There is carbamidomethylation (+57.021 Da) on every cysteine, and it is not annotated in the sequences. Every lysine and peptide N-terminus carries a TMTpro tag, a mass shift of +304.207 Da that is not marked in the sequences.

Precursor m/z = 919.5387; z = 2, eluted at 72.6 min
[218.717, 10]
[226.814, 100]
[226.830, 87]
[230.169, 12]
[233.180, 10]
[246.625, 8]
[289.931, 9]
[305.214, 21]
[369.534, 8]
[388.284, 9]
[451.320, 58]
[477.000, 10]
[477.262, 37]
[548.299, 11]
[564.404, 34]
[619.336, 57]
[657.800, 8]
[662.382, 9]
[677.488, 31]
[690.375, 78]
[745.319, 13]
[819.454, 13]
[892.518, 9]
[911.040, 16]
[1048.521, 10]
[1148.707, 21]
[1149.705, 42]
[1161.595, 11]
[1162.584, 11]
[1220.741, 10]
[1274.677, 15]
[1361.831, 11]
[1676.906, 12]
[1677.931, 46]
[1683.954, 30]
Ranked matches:
  GDAAAPTCILLK | 0.99
Error: -0.0 ppm
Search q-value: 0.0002
Neutral mass: 1837.063 Da
Stretches of unproven order: G1-D2, P6-I9
Interpreted peaks: 305.214 whole tag; 451.320 y1; 477.262 b2; 548.299 b3; 564.404 y2; 619.336 b4; 662.382 a5; 677.488 y3; 690.375 b5; 1148.707 y7; 1161.595 b9; 1274.677 b10; 1361.831 y10

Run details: Cleavage enzyme: trypsin. Data were collected on Orbitrap Fusion Lumos.